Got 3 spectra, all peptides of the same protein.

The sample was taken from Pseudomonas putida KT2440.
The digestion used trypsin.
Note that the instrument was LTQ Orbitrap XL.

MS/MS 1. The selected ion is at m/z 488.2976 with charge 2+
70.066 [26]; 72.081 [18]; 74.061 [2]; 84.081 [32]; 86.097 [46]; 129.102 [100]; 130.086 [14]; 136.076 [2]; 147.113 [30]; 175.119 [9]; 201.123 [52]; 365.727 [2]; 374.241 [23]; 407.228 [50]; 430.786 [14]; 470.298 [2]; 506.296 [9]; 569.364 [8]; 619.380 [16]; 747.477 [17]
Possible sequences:
  DIKLVPYK | almost certain, 99%
Annotated peaks:
70.066: imm P
72.081: imm V
84.081: imm K-NH3
86.097: imm L/I
129.102: y1-H2O
130.086: y1-NH3
136.076: imm Y
147.113: y1
201.123: a2
365.727: y6-NH3(2+)
374.241: y6(2+)
407.228: y3
430.786: y7(2+)
470.298: b4
506.296: y4
569.364: b5
619.380: y5
747.477: y6

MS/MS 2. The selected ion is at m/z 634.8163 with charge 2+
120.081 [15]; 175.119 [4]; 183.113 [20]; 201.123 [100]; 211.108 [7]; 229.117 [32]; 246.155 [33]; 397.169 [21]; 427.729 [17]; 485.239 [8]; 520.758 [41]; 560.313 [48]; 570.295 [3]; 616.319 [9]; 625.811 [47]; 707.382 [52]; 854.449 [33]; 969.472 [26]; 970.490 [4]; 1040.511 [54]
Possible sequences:
  EVADFFGKEAR | almost certain, 99%
Annotated peaks:
120.081: imm F
175.119: y1
201.123: a2
211.108: b2-H2O
229.117: b2
246.155: y2
397.169: b4-H2O
427.729: y7(2+)
485.239: y8(2+)
520.758: y9(2+)
560.313: y5
570.295: y10(2+)
625.811: prec-H2O(2+)
707.382: y6
854.449: y7
969.472: y8
1040.511: y9

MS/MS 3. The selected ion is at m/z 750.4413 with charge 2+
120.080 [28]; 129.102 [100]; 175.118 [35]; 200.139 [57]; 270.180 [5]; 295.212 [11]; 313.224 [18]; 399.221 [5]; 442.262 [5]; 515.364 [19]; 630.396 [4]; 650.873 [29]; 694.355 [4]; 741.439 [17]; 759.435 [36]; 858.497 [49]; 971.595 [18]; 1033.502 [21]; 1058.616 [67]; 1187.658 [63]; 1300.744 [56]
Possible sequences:
  AKLESLVEDLVKR | almost certain, 99%
Annotated peaks:
175.118: y1
200.139: b2
295.212: b3-H2O
313.224: b3
442.262: b4
515.364: y4
630.396: y5
650.873: y11(2+)
741.439: b7
759.435: y6
858.497: y7
971.595: y8
1058.616: y9
1187.658: y10
1300.744: y11

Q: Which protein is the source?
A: Chaperone protein DnaK (dnaK, Q88DU2).

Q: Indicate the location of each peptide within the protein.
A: DIKLVPYK (85-92), AKLESLVEDLVKR (303-315), EVADFFGKEAR (352-362).

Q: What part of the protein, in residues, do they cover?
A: They account for 32 of the protein's 641 residues (5%).